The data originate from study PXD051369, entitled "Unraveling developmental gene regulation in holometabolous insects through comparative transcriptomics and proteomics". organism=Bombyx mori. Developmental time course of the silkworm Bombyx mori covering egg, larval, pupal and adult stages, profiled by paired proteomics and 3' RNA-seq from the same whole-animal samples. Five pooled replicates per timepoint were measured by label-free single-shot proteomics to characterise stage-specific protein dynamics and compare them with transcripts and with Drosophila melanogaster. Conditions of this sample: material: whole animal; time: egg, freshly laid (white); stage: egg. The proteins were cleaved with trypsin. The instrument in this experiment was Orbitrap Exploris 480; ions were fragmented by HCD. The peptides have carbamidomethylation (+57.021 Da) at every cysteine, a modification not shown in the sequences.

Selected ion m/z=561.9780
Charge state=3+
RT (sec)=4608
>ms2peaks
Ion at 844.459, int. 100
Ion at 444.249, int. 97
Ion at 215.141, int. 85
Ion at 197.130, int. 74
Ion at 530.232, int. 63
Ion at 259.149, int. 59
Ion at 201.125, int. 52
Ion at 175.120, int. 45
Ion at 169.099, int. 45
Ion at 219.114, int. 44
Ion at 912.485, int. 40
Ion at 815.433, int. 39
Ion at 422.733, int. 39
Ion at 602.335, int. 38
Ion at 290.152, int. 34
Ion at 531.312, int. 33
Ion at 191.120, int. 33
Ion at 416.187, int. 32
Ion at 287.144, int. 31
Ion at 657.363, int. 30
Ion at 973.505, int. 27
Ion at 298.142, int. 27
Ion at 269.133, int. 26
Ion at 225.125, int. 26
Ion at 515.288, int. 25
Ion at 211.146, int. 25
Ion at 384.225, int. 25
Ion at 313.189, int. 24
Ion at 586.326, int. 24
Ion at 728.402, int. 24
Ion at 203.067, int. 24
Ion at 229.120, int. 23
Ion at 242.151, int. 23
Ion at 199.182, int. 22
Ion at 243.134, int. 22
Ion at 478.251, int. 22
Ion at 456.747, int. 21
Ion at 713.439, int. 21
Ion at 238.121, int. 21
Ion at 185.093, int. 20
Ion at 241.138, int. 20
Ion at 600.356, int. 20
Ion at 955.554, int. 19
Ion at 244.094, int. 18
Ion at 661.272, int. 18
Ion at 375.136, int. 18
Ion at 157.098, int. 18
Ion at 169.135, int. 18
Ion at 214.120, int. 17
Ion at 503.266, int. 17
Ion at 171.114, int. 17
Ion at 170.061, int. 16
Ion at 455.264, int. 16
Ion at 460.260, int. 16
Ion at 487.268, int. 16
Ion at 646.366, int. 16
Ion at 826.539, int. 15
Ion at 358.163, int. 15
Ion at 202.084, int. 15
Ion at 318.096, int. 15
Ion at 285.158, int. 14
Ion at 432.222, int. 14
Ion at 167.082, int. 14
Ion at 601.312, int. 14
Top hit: FAAVAAAVAPSAAAAPAEK
Posterior probability: 99%
Mods: none
Molecular formula: C76H122N20O23
Error: +7.7 ppm
Intensity explained: 29%
Backbone bonds with an ion: 11 of 18
Species: Bombyx mori
Neutral mass: 1682.912 Da
Order not fixed by the main ion series: F1-A2, V4-A5, V8-A9, P16-K19
What each peak is:
191.12: a2
214.12: AAA internal
219.11: b2
242.15: AAV internal
285.16: AAAA internal
290.15: b3
313.19: AAVA internal
444.25: y4
456.75: y10^2
460.26: b5
515.29: y5
586.33: y6
602.34: b7
657.36: y7
728.40: y8
815.43: y9
912.49: y10
Looks chimeric with: APELLLQSPR, 2+, precursor 562.33. Ions: b2 169.10, y1 175.12, b3 298.14, y4 487.27, y5 600.36, y6 713.44